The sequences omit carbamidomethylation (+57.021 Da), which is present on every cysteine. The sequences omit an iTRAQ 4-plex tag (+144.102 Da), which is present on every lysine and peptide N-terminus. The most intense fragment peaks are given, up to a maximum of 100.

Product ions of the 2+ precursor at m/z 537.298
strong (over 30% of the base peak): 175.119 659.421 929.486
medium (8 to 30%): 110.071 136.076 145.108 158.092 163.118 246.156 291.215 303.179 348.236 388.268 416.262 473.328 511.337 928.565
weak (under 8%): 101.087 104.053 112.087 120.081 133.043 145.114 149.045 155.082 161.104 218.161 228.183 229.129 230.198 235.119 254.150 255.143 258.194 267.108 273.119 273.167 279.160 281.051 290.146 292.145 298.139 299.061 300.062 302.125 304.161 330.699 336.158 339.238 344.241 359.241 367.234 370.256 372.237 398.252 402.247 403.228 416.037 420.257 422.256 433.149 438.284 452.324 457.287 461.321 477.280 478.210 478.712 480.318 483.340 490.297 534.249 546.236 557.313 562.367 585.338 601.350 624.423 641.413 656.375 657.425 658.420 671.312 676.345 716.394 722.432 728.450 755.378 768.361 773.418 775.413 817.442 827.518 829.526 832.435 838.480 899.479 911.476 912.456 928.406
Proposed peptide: PGVLLCDR (confidence 99%)
Explained intensity: 20%; Bond coverage: 7 of 7; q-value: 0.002; Organism: Mus musculus
Identified fragments: R-NH3 immonium at 112.087 | C(cam) immonium at 133.043 | cleaved tag at 145.108 | y1-NH3 at 158.092 | y1 at 175.119 | y2-NH3 at 273.119 | y2 at 290.146 | a3 at 370.256 | b3 at 398.252 | y3-NH3 at 433.149 | a4 at 483.340 | b4 at 511.337 | y4-NH3 at 546.236 | b5 at 624.423 | y5 at 676.345 | y6 at 775.413 | y7 at 832.435 | b7 at 899.479

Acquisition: Organism(s): Mus musculus. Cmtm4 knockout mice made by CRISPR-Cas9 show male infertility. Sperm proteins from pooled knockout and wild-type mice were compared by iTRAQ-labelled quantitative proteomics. Sample details: material: sperm; itraq mix: Cmtm4 knockout and wild type. Protease: trypsin. Analysis was carried out on Q Exactive.